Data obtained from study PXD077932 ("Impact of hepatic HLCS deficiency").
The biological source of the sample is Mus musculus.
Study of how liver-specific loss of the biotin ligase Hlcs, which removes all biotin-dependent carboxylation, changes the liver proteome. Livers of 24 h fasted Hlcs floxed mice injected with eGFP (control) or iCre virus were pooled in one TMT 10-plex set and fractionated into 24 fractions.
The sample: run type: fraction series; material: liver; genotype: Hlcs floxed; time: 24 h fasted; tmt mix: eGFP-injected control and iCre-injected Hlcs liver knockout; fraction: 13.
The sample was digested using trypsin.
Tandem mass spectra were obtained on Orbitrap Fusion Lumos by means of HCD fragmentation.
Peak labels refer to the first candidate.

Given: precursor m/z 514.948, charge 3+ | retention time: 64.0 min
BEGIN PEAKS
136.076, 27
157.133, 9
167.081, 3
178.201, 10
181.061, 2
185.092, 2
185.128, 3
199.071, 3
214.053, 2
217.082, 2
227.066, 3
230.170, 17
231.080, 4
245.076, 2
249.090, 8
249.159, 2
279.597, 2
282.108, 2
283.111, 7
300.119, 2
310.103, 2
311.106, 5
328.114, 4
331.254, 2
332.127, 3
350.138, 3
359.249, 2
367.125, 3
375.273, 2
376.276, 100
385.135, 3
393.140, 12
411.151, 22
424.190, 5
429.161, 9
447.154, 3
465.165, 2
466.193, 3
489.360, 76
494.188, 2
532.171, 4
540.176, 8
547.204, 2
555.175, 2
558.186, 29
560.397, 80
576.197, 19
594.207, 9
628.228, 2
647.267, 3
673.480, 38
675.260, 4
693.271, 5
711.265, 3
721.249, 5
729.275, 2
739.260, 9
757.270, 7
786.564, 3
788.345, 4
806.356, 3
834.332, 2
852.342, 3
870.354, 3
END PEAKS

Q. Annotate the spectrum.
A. y1+ = 376.276, y2+ = 489.360, y3+ = 560.397, y4+ = 673.480, y5+ = 786.564, b2+ = 245.076, b5+ = 594.207, b6+ = 757.270, b7+ = 870.354, y1-NH3+ = 359.249, b2-H2O+ = 227.066, b3-H2O+ = 328.114, b4-H2O+ = 429.161, b5-H2O+ = 576.197, b6-CH4SO+ = 693.271, b6-H2O+ = 739.260, b7-CH4SO+ = 806.356, b7-H2O+ = 852.342, a2+ = 217.082, a6+ = 729.275, int. LA-CO = 157.133, int. LA = 185.128, int. TM[+15.9949]-H2O = 231.080, int. TM[+15.9949] = 249.090, int. M[+15.9949]Y-CO = 283.111, int. M[+15.9949]Y = 311.106, int. TTM[+15.9949]-H2O = 332.127, int. TTM[+15.9949] = 350.138, int. M[+15.9949]YL = 424.190, int. DTTM[+15.9949] = 465.165, Y immonium = 136.076, cleaved tag = 230.170

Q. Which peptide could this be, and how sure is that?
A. {"EDTTM[+15.9949]YLLALK[+229.1629]": "99%"}

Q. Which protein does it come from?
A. Microsomal triglyceride transfer protein large subunit (Mttp, O08601), residues 468 to 478.

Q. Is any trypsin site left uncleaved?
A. There are none.